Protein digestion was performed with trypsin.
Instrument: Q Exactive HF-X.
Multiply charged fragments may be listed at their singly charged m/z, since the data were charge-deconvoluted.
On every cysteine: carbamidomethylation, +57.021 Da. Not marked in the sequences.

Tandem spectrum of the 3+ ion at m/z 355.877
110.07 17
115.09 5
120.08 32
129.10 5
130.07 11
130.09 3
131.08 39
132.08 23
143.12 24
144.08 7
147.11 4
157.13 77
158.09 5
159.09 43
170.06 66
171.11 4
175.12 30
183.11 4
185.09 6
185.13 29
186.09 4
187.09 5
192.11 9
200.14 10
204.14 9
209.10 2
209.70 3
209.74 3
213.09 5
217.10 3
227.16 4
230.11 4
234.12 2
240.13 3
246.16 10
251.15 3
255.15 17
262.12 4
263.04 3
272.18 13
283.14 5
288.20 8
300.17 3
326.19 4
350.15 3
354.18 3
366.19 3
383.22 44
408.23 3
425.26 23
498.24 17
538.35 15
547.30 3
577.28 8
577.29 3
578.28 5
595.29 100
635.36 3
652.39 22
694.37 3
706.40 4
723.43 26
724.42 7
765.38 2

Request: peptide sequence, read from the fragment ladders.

The precursor ion (m/z 355.877, charge 3+) has a neutral mass of 1064.609 Da.

Here is the y series, read from the C-terminus and starting from water plus a proton (19.018):
y1 175.12: +156.10 = R
y2 288.20: +113.08 = L/I
y3 425.26: +137.06 = H
y4 538.35: +113.09 = L/I
y5 652.39: +114.04 = N
y6 723.43: +71.04 = A
Beyond the last y ion, up to the whole peptide (MH+): 342.19 = tentatively R + W, order unknown

Reading, N- to C-terminus: [gap 342.19]ANLHLR (unresolved stretches are given as masses). Any L could be I.

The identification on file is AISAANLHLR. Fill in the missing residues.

AISA weighs 342.190, for the gap of 342.19.
Total: 1064.609 Da calculated, 1064.609 Da from the precursor.

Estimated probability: 99%
Peak assignments:
- immonium H, 110.07
- a2, 157.13
- y1-NH3, 158.09
- y1, 175.12
- b2, 185.13
- internal-SAA, 230.11
- y2, 288.20
- y3-NH3, 408.23
- y3, 425.26
- y4, 538.35
- y5-NH3, 635.36
- y5, 652.39
- y6-NH3, 706.40
- y6, 723.43